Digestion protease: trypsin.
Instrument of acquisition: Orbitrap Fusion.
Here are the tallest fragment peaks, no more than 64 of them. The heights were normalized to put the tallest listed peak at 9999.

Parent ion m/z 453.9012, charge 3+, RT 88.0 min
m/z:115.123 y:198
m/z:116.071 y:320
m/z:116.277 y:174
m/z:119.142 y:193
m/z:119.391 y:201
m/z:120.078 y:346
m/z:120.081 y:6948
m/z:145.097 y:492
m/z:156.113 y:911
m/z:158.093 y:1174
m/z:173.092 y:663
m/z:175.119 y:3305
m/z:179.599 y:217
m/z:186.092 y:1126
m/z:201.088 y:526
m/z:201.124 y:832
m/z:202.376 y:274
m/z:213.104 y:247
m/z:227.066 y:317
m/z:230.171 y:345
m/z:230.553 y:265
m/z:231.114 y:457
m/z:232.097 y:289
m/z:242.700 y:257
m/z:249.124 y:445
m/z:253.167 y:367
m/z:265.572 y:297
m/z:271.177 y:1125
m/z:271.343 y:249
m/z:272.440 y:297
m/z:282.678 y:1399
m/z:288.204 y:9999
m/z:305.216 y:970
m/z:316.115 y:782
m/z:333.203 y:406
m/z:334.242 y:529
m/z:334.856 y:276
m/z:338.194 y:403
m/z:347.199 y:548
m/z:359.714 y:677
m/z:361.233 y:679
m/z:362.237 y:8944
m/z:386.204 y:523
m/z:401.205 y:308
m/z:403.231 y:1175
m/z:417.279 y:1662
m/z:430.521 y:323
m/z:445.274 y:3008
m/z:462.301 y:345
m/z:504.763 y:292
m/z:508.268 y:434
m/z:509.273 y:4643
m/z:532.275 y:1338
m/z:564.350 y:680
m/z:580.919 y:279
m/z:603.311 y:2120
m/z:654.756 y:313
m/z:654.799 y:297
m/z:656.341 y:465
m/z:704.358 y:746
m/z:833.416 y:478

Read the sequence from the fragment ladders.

Charge 3+ and m/z 453.9012 put the neutral mass of the precursor at 1358.682 Da.

y series from the C-terminal end, starting value H2O + H+ (19.018):
y1 175.119: +156.101 = R
y2 288.204: +113.085 = L/I
y3 403.231: +115.027 = D
y4 532.275: +129.044 = E
y5 603.311: +71.036 = A
y6 704.358: +101.047 = T
What remains between the final y ion and the whole peptide (MH+)? 655.33 = an unassigned stretch

The b series is read from the N-terminus and starts from a proton (1.007):
b1 362.237: +361.230 = G with the terminal +304.21
b2 509.273: +147.036 = M(+15.99)
b3 656.341: +147.068 = F

Record: peptide (+304.21)-GM(+15.99)FTAEDLR, matched; mass 1358.682 Da, calculated. The mass differences alone cannot distinguish L from I.

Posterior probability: 99%
Peak identities: 175.119 y1, 288.204 y2, 403.231 y3, 532.275 y4, 603.311 y5, 704.358 y6, 362.237 b1, 509.273 b2, 656.341 b3, 158.093 y1-17, 271.177 y2-17, 386.204 y3-17, 833.416 y7-18, 445.274 b2-64, 334.242 a1, 145.097 int. TA-28, 173.092 int. TA, 201.088 int. AE, 231.114 int. FT-18, 249.124 int. FT, 316.115 int. AED, 120.081 Imm-F, 305.216 tag ion